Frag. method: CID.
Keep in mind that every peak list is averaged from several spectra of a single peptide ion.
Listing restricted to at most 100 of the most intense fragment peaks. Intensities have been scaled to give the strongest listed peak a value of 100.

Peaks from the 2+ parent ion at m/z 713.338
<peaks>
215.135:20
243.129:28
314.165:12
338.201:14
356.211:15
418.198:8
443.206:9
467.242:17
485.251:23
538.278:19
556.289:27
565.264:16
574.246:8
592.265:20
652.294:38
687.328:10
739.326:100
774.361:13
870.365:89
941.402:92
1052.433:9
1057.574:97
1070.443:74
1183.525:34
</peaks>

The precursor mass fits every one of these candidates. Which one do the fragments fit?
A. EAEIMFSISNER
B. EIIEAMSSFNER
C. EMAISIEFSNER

B
Per candidate, the matched b and y ions number 3 for A, 15 for B and 3 for C.

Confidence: 0.99
Assignments: 215.135 [a2] | 243.129 [b2] | 314.165 [int(IEA)] | 338.201 [b3-H2O] | 356.211 [b3] | 418.198 [y3] | 467.242 [b4-H2O] | 485.251 [b4] | 538.278 [b5-H2O] | 556.289 [b5] | 565.264 [y4] | 592.265 [y10^2] | 652.294 [y5] | 687.328 [b6] | 739.326 [y6] | 774.361 [b7] | 870.365 [y7] | 941.402 [y8] | 1052.433 [y9-H2O] | 1070.443 [y9] | 1183.525 [y10]